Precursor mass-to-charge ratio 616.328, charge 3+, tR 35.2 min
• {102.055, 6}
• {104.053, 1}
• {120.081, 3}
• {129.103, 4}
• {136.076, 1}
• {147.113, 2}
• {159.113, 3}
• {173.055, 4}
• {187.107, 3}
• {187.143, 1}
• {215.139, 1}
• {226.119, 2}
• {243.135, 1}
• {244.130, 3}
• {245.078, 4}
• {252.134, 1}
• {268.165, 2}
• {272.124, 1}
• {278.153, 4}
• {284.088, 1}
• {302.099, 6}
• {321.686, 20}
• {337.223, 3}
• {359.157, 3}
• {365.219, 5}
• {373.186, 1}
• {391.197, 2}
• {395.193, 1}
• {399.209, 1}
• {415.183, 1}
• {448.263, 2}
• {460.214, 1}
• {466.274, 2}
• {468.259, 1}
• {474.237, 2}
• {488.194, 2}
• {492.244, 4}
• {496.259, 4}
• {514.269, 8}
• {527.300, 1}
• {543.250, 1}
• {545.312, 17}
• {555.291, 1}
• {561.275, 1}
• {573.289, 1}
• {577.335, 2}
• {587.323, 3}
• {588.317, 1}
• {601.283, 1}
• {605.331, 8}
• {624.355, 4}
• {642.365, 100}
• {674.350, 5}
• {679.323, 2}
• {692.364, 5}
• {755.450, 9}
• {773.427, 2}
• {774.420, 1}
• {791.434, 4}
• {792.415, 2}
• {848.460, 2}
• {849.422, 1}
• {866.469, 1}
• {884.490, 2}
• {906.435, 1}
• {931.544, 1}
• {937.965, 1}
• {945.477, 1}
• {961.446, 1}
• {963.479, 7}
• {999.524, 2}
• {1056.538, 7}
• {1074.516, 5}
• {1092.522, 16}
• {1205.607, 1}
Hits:
1. DKFTISVGDELPPGIMK 99%
Mods: none | Explained intensity: 87% | Backbone bonds with an ion: 15 of 16 | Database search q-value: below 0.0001 | Taxon: Cellulophaga lytica
Fragment matches: {"147.11": "y1", "278.15": "y2", "448.26": "y4", "545.31": "y5", "642.37": "y6", "321.69": "y6++", "755.45": "y7", "884.49": "y8", "999.52": "y9", "1056.54": "y10", "866.47": "y16++", "244.13": "b2", "391.20": "b3", "492.24": "b4", "605.33": "b5", "692.36": "b6", "791.43": "b7", "848.46": "b8", "963.48": "b9", "1092.52": "b10", "1205.61": "b11", "129.10": "y1-H2O", "226.12": "b2-H2O", "373.19": "b3-H2O", "474.24": "b4-H2O", "587.32": "b5-H2O", "674.35": "b6-H2O", "773.43": "b7-H2O", "945.48": "b9-H2O", "1074.52": "b10-H2O", "577.34": "a5", "159.11": "int SV-CO", "173.06": "int GD", "187.11": "int SV", "187.14": "int TI-CO", "215.14": "int TI", "243.14": "int EL", "245.08": "int DE", "252.13": "int PPG", "268.17": "int PGI", "272.12": "int VGD", "284.09": "int GDE-H2O", "302.10": "int GDE", "359.16": "int SVGD", "365.22": "int LPPG", "399.21": "int PGIM", "415.18": "int GDEL", "496.26": "int PPGIM", "102.06": "imm(E)", "104.05": "imm(M)", "120.08": "imm(F)"}

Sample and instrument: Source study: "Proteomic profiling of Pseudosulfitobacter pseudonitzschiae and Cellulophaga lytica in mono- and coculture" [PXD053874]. Organisms in this study: Cellulophaga lytica and Pseudosulfitobacter pseudonitzschiae. The study examines how coculture on agar affects the proteomes of the marine bacteria Pseudosulfitobacter pseudonitzschiae SW and Cellulophaga lytica PlyA2, which interact through microbial hitchhiking. Monocultures of each strain and cocultures were grown on rich marine agar, with four biological replicate plates per condition, and analysed by label-free shotgun proteomics. Sample conditions: material: cells from agar colonies; medium: RMAR agar (1.2% agar). The peptides result from digestion with trypsin. How were the spectra acquired? On Orbitrap Exploris 480, using HCD.